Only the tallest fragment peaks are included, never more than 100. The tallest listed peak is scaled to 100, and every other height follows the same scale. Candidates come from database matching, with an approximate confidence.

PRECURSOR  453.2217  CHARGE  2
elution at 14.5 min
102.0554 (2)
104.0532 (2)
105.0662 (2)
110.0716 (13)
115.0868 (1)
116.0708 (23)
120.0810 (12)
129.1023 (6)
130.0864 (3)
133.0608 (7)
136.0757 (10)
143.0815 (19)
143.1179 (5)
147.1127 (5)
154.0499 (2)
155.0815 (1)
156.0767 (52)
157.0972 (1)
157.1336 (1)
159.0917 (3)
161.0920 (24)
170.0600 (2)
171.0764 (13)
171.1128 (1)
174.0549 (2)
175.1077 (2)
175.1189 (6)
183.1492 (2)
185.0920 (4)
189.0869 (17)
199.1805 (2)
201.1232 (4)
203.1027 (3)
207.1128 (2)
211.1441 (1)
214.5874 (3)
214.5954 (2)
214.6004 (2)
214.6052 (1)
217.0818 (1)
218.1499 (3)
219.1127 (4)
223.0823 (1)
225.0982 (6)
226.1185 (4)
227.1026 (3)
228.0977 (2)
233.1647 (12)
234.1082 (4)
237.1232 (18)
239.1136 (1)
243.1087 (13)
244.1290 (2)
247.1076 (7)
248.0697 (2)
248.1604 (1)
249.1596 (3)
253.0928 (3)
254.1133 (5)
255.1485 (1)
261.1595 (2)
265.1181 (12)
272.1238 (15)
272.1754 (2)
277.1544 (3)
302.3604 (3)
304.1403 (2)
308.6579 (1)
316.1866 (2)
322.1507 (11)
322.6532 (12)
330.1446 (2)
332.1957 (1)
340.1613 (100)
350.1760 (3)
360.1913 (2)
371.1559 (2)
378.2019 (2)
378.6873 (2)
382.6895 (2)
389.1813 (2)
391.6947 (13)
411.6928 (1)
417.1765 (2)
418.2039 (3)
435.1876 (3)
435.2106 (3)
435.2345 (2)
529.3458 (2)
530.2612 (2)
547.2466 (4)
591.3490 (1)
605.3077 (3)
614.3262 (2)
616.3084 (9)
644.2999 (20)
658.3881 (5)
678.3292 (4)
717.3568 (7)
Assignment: STTYIPSH - confident, 98%
Elemental formula: C40H60N10O14 | Precursor error: -0.2 ppm | Backbone bonds with an ion: 5 of 7 | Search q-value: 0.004 | Neutral mass: 904.429 Da | Termini: one end was not made by the enzyme | Residues whose order the peaks leave open: S1-T2, Y4-I5
Peak identities: 156.0767 y1, 243.1087 y2, 340.1613 y3, 616.3084 y5, 308.6579 y5^2+, 717.3568 y6, 189.0869 b2, 225.0982 y2-H2O, 322.1507 y3-H2O, 435.2345 y4-H2O, 350.1760 y6-H2O^2+, 171.0764 b2-H2O, 272.1238 b3-H2O, 435.1876 b4-H2O, 161.0920 a2, 157.0972 int(PS-CO), 175.1077 int(TT-CO), 183.1492 int(IP-CO), 185.0920 int(PS), 203.1027 int(TT), 211.1441 int(IP), 237.1232 int(TY-CO), 247.1076 int(TY-H2O), 249.1596 int(YI-CO), 265.1181 int(TY), 277.1544 int(YI), 360.1913 int(TYI-H2O), 378.2019 int(TYI), 110.0716 imm. H, 136.0757 imm. Y

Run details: This one is from Legionella pneumophila. Protease used: trypsin. Acquisition: HCD on Q Exactive.